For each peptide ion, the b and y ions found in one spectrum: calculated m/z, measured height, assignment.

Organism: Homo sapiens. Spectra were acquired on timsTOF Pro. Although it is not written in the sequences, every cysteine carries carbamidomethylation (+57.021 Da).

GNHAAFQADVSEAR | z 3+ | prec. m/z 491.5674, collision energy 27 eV
246.1561 [566] y2+
363.6695 [932] b7++
380.1677 [749] b4+
451.2048 [782] b5+
462.2307 [672] y4+
561.2991 [960] y5+
598.2732 [488] b6+
676.3260 [999] y6+
726.3318 [283] b7+
747.3632 [810] y7+
797.3689 [283] b8+
875.4218 [361] y8+
912.3959 [533] b9+

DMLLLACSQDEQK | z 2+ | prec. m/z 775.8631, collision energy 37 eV
360.1588 [767] b3+
473.2428 [999] b4+
586.3269 [591] b5+
734.3315 [703] y6+
894.3622 [616] y7+
965.3993 [839] y8+
1078.4834 [751] y9+
1191.5674 [503] y10+

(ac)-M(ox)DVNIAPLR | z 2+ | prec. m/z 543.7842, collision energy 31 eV
305.0802 [463] b2+
385.2558 [338] y3+
456.2929 [360] y4+
569.3770 [808] y5+
631.2756 [999] b5+
683.4199 [720] y6+
782.4883 [397] y7+
897.5153 [793] y8+

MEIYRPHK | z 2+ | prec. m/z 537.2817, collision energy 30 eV
261.0904 [220] b2+
284.1717 [446] y2+
381.2245 [347] y3+
537.2377 [999] b4+
693.3389 [532] b5+
700.3889 [687] y5+
790.3916 [247] b6+
813.4730 [443] y6+
927.4506 [158] b7+
942.5156 [731] y7+

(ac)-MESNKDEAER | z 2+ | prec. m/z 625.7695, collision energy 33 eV
375.1987 [283] y3+
504.2412 [515] y4+
619.2682 [581] y5+
747.3632 [567] y6+
861.4061 [999] y7+
876.3404 [507] b7+
948.4381 [515] y8+
1076.4200 [619] b9+
1077.4807 [775] y9+

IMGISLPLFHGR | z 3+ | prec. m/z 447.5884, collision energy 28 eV
363.7059 [584] y6++
369.1993 [304] y3+
420.2480 [627] y7++
516.2678 [574] y4+
614.3370 [560] y11++
629.3518 [338] y5+
726.4045 [999] y6+
839.4886 [256] y7+
926.5207 [290] y8+
1039.6047 [343] y9+
1096.6262 [338] y10+

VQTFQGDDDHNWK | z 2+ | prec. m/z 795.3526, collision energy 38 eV
329.1819 [999] b3+
447.2350 [926] y3+
584.2939 [339] y4+
604.3090 [889] b5+
699.3209 [798] y5+
776.3574 [321] b7+
814.3478 [917] y6+
986.3962 [898] y8+
1114.4548 [522] y9+
1261.5232 [962] y10+
1362.5709 [733] y11+
1443.5924 [733] b12+

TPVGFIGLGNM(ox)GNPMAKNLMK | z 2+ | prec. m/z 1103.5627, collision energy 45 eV
298.1761 [519] b3+
835.4528 [319] y7+
842.4771 [461] b9+
932.5056 [419] y8+
1046.5486 [328] y9+
1103.5554 [999] b11+
1103.5699 [661] y10+
1160.5769 [380] b12+
1371.6726 [342] b14+

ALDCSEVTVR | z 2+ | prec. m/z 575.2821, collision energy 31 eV
274.1874 [318] y2+
375.2350 [344] y3+
474.3035 [238] y4+
603.3461 [607] y5+
676.2607 [206] b6+
690.3781 [308] y6+
775.3291 [305] b7+
850.4088 [273] y7+
965.4357 [999] y8+

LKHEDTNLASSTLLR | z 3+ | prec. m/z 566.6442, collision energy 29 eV
338.7030 [293] y6++
401.2871 [253] y3+
476.2484 [123] b8++
502.3347 [159] y4+
508.2878 [177] b4+
589.3668 [322] y5+
623.3148 [131] b5+
676.3988 [999] y6+
724.3624 [219] b6+
747.4359 [553] y7+
838.4053 [281] b7+
860.5200 [115] y8+
951.4894 [86] b8+
974.5629 [155] y9+
1022.5266 [78] b9+
1075.6106 [111] y10+

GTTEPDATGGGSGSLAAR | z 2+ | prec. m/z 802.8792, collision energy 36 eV
601.2464 [999] b6+
773.3312 [981] b8+
775.4057 [718] y9+
830.3527 [336] b9+
832.4272 [654] y10+
887.3741 [808] b10+
933.4749 [572] y11+
1004.5120 [500] y12+
1216.5917 [454] y14+
1345.6343 [127] y15+

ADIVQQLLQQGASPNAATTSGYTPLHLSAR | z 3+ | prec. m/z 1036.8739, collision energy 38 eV
399.2238 [401] b4+
527.2824 [560] b5+
655.3409 [420] b6+
768.4250 [375] b7+
878.9525 [744] y17++
881.5091 [299] b8+
894.5156 [344] y8+
922.4685 [865] y18++
957.9871 [566] y19++
986.4978 [999] y20++
1009.5677 [573] b9+
1050.5271 [566] y21++
1057.5789 [465] y9+
1114.5564 [611] y22++
1137.6262 [363] b10+
1171.0984 [585] y23++
1194.6477 [452] b11+
1201.6324 [426] y11+
1227.6404 [643] y24++
1265.6848 [802] b12+
1291.6697 [585] y25++
1355.6990 [369] y26++
1403.7278 [204] y13+